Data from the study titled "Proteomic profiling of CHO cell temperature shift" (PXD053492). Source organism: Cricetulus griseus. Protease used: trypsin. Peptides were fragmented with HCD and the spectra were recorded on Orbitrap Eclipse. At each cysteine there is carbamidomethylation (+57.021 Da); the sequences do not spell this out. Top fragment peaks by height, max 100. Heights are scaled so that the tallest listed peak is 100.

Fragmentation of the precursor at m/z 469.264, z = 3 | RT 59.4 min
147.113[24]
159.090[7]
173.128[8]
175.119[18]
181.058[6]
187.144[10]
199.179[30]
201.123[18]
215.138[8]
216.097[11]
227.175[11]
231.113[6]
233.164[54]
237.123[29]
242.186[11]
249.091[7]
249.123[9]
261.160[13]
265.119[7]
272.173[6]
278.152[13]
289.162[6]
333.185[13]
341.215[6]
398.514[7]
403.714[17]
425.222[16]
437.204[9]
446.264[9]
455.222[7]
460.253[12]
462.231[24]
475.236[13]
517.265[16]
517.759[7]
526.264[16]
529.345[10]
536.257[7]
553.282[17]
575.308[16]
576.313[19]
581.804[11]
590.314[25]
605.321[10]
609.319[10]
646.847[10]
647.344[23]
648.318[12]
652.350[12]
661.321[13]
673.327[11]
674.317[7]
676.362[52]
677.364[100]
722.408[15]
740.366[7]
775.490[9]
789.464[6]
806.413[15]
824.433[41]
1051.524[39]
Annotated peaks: y1 (147.113) | a2 (199.179) | b2 (227.175) | y2 (278.152) | y3 (425.222) | internal-SVQF (462.231) | y9-H2O^2 (517.265) | y9-NH3^2 (517.759) | y9^2 (526.264) | y4-NH3 (536.257) | y4 (553.282) | y10-NH3^2 (581.804) | y10^2 (590.314) | y11^2 (646.847) | y5 (652.350) | y9 (1051.524)
Peptide matches:
1) LLKPNTSVQFMK - 0.99
Elemental formula: C64H108N16O17S | Calculated monoisotopic mass: 1404.7799 Da | Bonds covered: 8 of 11 | Peptide ends: one end was not made by the enzyme | Order not shown by the fragments: P4-S7